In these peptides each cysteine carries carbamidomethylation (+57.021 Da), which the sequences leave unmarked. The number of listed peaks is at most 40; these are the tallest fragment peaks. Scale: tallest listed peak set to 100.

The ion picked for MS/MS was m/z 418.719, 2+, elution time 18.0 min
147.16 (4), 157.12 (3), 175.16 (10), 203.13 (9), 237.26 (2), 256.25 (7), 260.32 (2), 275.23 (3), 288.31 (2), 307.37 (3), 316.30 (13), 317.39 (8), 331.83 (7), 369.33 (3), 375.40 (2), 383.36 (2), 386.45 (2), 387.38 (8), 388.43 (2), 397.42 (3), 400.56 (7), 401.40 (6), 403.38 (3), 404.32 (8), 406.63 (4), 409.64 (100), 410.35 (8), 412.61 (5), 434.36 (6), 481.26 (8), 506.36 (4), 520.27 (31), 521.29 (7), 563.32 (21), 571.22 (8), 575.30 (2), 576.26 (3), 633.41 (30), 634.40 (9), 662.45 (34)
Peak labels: 409.64 precursor-H2O(2+), 662.45 y6, 563.32 y5, 175.16 b2, 331.83 y6(2+), 256.25 b3-H2O, 434.36 y4, 157.12 b2-H2O, 403.38 b4, 260.32 y2
Peptide call: SSVESSLK, probability 75%; or MAATSTVR, probability 15%
The evidence is split between these peptides.
Neutral mass: 835.423 Da

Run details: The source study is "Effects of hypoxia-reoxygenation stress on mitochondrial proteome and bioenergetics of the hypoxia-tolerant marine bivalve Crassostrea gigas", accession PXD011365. Source organism: Magallana gigas. Experimental condition: material: gill mitochondria; extract: phosphoprotein-enriched mitochondrial proteins. The protease here was trypsin. Spectra were acquired by CID fragmentation. MS2 resolution: low (0.5 m/z tolerance).